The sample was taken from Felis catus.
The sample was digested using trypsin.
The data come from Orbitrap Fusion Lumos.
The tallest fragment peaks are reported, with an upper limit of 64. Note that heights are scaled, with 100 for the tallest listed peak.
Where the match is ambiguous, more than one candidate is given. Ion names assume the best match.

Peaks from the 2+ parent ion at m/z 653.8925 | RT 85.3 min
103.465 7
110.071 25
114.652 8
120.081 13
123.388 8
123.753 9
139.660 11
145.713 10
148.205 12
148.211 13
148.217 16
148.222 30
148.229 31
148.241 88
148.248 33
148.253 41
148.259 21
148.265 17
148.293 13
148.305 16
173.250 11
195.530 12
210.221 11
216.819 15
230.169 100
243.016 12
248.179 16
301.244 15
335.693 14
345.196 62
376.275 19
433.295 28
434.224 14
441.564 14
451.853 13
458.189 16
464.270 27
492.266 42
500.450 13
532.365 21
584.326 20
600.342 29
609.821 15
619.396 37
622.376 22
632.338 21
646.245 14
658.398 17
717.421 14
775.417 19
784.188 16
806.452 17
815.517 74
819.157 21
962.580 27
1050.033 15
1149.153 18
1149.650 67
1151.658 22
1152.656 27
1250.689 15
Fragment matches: 376.275 (y1 +K[TMT6plex]), 433.295 (y2 +G), 532.365 (y3 +V), 619.396 (y4 +S), 815.517 (y6 +PV), 962.580 (y7 +F), 345.196 (b1 +[TMT6plex]-D), 492.266 (b2 +F), 775.417 (b5 +PVS), 464.270 (a2), 120.081 (imm. F), 230.169 (whole tag)
Putative IDs:
* [TMT6plex]-DFPVSVGK[TMT6plex] | 99%
Modifications: a TMT 6/10/11-plex tag on the N-terminus and a TMT 6/10/11-plex tag on K8
Precursor error: +0.5 ppm
Explained intensity: 33%
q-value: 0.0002
Source protein: Sushi domain-containing protein (A0ABI7ZLC8)
Position in protein: 34-41
Protein's organism: Felis catus
Measured neutral mass: 1305.770 Da